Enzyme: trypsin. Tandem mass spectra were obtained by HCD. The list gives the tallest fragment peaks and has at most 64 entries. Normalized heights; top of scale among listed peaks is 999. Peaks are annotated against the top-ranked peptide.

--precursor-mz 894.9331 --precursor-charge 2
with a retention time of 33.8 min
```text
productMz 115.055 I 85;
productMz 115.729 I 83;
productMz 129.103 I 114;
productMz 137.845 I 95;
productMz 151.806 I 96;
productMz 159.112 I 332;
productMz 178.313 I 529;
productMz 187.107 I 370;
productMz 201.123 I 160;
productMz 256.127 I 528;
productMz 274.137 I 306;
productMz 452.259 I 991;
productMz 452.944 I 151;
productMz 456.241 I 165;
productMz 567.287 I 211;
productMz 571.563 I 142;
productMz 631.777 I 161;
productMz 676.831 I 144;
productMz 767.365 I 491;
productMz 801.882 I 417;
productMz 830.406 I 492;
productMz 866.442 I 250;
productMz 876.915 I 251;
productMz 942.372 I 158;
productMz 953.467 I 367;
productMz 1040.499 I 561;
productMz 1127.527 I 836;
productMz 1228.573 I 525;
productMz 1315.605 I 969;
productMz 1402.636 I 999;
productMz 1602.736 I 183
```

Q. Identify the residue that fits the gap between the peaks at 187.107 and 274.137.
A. Delta = 87.030; match: serine (S) (residue mass 87.032).

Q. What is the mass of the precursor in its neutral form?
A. Result 1787.852 Da; calc: (m/z − 1.00728) × 2.

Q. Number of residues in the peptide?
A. 18 residues long.

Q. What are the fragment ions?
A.
452.259 → y4
567.287 → y5 +D
767.365 → y7 +AE
866.442 → y8 +V
953.467 → y9 +S
1040.499 → y10 +S
1127.527 → y11 +S
1228.573 → y12 +T
1315.605 → y13 +S
1402.636 → y14 +S
1602.736 → y16 +SL
801.882 → y16²⁺
187.107 → b2 +SV
274.137 → b3 +S
129.103 → y1-H2O
256.127 → b3-H2O
456.241 → b5-H2O
159.112 → a2
201.123 → int(SL)

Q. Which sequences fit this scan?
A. SVSLSSTSSSVAEDPAHK
Conf.: 99%

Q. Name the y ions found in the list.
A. y4, y5, y7, y8, y9, y10, y11, y12, y13, y14 and y16.

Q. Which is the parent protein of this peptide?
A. Uncharacterized protein (FGENESH: predicted gene_5.224, A0A0K3CD47, Rhodotorula toruloides), residues 451 to 468; it is shared, with other genes numbering 2.